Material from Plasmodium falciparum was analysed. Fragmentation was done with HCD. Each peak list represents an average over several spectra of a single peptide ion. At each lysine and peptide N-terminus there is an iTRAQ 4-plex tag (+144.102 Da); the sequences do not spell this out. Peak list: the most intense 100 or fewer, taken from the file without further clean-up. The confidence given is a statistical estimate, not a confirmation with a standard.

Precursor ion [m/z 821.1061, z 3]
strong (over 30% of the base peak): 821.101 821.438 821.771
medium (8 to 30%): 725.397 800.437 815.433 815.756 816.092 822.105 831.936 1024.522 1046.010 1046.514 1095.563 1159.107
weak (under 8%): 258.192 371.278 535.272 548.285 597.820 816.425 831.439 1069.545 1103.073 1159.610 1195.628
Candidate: LISNNNPDGVVVANDSNFKR, 90%
Modified residues: only the fixed ones
Residues the ladder does not order: S3-N6, P7-D8, N14-R20
Annotated peaks: p+++ 13C at 821.44; p+++ at 821.10; p+++ 13C2 at 821.77; p+++ 13C3 at 822.11; p-NH3+++ 13C at 815.76; p-NH3+++ at 815.43; b6 at 800.44; y8 at 1095.56; p-NH3+++ 13C2 at 816.09; y18++ at 1046.01; y18++ 13C at 1046.51; y12++ at 725.40; y7 at 1024.52; y14++ 13C at 831.94; y14++ at 831.44; b1 at 258.19; b2 at 371.28; b9 at 1069.55; p-NH3+++ 13C3 at 816.43; y9++ at 597.82; y8++ at 548.29